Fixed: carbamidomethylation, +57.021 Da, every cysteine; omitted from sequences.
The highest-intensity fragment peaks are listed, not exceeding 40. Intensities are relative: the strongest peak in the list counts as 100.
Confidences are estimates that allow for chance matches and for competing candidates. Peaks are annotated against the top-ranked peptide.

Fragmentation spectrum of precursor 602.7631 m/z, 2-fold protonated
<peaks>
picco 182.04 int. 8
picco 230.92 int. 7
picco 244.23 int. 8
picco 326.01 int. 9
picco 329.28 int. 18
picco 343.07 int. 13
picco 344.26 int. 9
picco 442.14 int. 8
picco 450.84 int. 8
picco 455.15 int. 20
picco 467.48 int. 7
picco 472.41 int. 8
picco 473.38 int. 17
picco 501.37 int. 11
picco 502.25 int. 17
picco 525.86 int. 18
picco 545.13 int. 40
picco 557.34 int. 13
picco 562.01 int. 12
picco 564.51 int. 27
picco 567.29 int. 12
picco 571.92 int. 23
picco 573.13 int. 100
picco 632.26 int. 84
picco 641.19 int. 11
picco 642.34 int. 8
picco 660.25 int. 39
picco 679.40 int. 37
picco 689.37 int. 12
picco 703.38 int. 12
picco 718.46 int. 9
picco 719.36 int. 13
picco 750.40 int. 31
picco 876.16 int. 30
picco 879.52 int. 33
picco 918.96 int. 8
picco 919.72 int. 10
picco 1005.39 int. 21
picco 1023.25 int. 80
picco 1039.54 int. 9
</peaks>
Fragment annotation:
- y1, 182.04
- y2, 329.28
- y4, 545.13
- y5, 632.26
- y6, 703.38
- b5, 502.25
- b6, 573.13
- b7, 660.25
- b9, 876.16
- b10, 1023.25
- b10-18, 1005.39
Peptide: LAMDAASSEFY
Certainty: 99%
Modifications: none; Calculated monoisotopic mass: 1203.5118 Da; Error: -0.1 ppm; Protein match: Enolase (eno, P37869); Position in protein: 239-249; Protein's organism: Bacillus subtilis; Observed mass: 1203.512 Da; Peptide ends: one end was not made by the enzyme

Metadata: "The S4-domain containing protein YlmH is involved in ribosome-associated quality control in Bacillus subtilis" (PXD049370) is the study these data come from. This one is from Bacillus subtilis subsp. subtilis str. 168. The sample: strain: 168; material: cells; medium: LB; extract: anti-FLAG affinity pull-down, in-gel tryptic digest. Digestion enzyme: trypsin. Source instrument: Q Exactive Plus. Expect fragment mass errors of up to 0.5 m/z.